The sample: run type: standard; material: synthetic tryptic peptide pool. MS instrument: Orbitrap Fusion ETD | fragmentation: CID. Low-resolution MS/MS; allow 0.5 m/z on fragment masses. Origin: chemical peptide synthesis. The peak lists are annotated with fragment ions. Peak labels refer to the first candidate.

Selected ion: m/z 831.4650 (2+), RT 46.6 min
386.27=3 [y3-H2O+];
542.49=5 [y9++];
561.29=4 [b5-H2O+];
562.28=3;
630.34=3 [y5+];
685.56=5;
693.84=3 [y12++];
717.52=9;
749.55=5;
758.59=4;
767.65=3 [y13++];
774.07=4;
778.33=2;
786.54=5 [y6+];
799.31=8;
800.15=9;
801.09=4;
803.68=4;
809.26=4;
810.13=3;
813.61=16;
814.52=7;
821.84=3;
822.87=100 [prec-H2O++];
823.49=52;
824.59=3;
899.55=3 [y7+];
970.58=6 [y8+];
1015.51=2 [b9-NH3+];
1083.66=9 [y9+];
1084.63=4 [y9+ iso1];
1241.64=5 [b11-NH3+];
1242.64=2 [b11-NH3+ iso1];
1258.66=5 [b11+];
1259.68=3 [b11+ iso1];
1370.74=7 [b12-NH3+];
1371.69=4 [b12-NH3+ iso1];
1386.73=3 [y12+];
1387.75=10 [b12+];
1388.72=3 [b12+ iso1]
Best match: QFTSDIALRLLEQK, probability 0.99
Mods: none | Error: +0.4 ppm | Matched intensity: 57% | Bonds covered: 9 of 13 | Residues whose order the peaks leave open: T3-D5, Q13-K14